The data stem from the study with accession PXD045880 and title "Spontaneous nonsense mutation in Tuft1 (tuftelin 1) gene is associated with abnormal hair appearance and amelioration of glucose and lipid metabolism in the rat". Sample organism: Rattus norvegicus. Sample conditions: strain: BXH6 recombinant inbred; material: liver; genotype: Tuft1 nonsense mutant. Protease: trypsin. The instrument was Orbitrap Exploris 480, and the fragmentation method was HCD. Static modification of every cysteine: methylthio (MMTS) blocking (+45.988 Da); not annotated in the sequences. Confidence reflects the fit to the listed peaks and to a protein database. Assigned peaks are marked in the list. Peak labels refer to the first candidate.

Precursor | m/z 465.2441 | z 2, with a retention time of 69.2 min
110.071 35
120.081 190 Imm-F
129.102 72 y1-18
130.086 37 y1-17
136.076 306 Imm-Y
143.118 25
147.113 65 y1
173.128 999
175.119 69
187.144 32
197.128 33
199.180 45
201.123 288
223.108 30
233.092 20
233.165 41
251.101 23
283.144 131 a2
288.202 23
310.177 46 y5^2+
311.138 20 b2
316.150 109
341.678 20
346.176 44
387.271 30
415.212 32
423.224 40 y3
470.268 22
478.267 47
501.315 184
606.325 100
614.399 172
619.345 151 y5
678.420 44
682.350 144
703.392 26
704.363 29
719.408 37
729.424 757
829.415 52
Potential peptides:
* YFPVFEK (fairly confident)
Elemental formula: C48H64N8O11; Theoretical neutral mass: 928.4695 Da; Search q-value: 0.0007; Observed mass: 928.474 Da; Order taken from the database: Y1-F2, P3-V4, F5-E6